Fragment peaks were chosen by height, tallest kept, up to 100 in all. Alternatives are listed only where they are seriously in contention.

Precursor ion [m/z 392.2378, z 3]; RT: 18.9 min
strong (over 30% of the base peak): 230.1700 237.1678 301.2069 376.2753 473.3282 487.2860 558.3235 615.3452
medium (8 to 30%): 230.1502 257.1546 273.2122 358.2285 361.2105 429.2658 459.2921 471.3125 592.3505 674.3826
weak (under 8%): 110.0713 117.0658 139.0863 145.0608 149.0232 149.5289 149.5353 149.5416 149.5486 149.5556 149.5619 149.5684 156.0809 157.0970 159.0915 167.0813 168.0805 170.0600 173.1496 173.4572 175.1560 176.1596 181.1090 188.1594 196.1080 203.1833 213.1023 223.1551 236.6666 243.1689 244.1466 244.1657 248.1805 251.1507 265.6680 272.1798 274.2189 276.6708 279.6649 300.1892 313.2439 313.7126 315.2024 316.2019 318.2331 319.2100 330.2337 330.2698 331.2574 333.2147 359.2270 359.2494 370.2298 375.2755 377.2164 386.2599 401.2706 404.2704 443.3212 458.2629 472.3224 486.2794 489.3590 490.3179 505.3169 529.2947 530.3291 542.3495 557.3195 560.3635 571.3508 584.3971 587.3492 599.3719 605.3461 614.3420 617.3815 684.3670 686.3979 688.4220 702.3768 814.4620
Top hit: (tmt)-AWAGSPK(tmt)
Chance of being right: 0.99
Next best: none close
Backbone bonds with an ion: 6 of 6
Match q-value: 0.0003
Source protein: D-3-phosphoglycerate dehydrogenase (PHGDH, O43175)
Protein positions: 345-351
Protein's organism: Homo sapiens
Residues whose order the peaks leave open: none
Ions assigned:
117.0658,GS-CO internal
145.0608,GS internal
159.0915,immonium W
230.1700,intact tag
237.1678,y2++
273.2122,a1
300.1892,y4-H2O++
301.2069,b1
359.2494,y1-NH3
376.2753,y1
459.2921,a2
473.3282,y2
487.2860,b2
530.3291,a3
542.3495,y3-H2O
558.3235,b3
560.3635,y3
587.3492,a4
599.3719,y4-H2O
615.3452,b4
617.3815,y4
674.3826,a5
684.3670,b5-H2O
688.4220,y5
702.3768,b5

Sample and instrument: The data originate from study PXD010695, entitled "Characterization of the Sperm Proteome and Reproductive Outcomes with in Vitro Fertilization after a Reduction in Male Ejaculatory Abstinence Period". Organism: Homo sapiens. Sample conditions: material: sperm from semen; clinical group: normal. Protease: trypsin. Acquisition details: instrument Orbitrap Fusion, fragmentation HCD.